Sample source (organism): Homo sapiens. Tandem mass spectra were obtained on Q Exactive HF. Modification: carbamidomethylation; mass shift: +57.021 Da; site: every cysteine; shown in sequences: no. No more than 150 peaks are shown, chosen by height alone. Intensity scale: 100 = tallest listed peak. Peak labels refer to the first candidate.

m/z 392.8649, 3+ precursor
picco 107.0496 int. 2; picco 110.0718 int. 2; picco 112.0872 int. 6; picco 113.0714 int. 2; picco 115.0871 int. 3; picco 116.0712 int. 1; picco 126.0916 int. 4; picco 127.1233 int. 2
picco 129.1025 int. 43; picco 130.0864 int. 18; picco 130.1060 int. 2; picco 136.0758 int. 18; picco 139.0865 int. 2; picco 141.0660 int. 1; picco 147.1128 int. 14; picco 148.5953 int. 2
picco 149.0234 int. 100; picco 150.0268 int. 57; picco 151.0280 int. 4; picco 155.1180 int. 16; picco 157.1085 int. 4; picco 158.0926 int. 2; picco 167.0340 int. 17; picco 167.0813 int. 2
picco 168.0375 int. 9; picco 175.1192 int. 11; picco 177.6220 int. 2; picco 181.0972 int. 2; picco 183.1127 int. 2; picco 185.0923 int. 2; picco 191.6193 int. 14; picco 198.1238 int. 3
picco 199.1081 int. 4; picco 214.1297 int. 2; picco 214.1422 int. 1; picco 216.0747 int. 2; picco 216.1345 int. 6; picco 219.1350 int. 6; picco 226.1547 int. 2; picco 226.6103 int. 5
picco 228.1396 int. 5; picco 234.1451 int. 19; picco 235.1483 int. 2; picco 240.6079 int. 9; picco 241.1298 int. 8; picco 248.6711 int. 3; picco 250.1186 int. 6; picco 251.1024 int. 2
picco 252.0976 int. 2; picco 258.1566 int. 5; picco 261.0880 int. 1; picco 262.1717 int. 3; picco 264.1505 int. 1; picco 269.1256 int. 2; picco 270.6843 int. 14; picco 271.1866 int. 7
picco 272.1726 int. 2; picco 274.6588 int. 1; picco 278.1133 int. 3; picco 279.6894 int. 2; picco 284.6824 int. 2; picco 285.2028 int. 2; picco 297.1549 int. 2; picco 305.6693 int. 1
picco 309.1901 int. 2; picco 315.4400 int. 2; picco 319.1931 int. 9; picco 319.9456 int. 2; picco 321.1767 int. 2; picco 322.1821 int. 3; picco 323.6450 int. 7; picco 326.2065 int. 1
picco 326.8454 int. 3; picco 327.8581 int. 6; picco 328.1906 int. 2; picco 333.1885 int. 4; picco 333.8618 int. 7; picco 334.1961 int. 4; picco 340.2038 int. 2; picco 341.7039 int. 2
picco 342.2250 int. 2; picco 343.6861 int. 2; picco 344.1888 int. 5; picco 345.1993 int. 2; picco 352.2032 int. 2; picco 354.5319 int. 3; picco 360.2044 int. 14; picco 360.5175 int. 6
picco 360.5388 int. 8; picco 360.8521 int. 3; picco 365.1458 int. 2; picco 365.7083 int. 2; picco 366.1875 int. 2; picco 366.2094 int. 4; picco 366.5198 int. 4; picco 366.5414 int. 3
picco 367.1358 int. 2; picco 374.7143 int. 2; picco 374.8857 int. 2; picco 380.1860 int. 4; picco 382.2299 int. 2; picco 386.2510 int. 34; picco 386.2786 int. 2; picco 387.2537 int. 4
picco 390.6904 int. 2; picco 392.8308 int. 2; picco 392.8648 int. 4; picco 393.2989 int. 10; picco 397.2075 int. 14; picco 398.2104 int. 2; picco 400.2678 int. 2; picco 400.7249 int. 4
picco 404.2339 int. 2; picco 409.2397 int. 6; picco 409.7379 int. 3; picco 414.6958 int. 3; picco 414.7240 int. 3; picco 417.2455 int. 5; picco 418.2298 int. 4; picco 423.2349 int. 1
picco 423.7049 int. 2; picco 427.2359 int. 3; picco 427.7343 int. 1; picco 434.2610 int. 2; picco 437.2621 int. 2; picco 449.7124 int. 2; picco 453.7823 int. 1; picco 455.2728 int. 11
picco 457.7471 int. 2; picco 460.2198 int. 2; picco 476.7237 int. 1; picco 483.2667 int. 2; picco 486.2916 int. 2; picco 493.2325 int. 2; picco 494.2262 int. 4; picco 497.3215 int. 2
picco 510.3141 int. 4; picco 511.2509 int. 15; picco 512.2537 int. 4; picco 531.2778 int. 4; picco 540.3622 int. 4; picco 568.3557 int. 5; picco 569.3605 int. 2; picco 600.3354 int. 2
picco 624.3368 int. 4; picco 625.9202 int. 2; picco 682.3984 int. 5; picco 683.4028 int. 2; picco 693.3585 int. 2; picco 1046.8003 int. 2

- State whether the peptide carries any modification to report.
  Affirmative: phosphorylation on S4.

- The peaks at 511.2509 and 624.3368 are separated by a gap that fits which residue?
  A gap of 113.0859 fits leucine or isoleucine (L/I), residue mass 113.0841.

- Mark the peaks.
  147.1128 y1, 234.1451 y2, 397.2075 y3, 199.1081 y3^2, 511.2509 y4, 624.3368 y5, 460.2198 y7^2, 258.1566 b2, 386.2510 b3, 390.6904 b6^2, 129.1025 y1-H2O, 130.0864 y1-NH3, 216.1345 y2-H2O, 380.1860 y3-NH3, 494.2262 y4-NH3, 693.3585 y6-H3PO4, 241.1298 b2-NH3, 455.2728 b4-H3PO4, 228.1396 b4-H3PO4^2, 568.3557 b5-H3PO4, 284.6824 b5-H3PO4^2, 682.3984 b6-H3PO4, 341.7039 b6-H3PO4^2, 423.2349 b7-H3PO4^2, 360.2044 prec-H3PO4^3, 392.8648 prec^3, 365.1458 internal NYS, 112.0872 Imm-R-NH3, 136.0758 Imm-Y, 130.1060 y1-H2O iso1, 235.1483 y2 iso1, 360.5388 prec-H3PO4^3 iso1, 387.2537 b3 iso1, 398.2104 y3 iso1, 512.2537 y4 iso1, 569.3605 b5-H3PO4 iso1, 683.4028 b6-H3PO4 iso1

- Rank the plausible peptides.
  1. TRKS[+79.9663]INYSK, 98%

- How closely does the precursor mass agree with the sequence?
  Since the calculated m/z is 392.8639, the error works out to +2.4 ppm.

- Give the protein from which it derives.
  Lymphoid-specific helicase (HELLS, Q9NRZ9), residues 512 to 520.

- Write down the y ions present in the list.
  y1, y2, y3, y4, y5 and y7.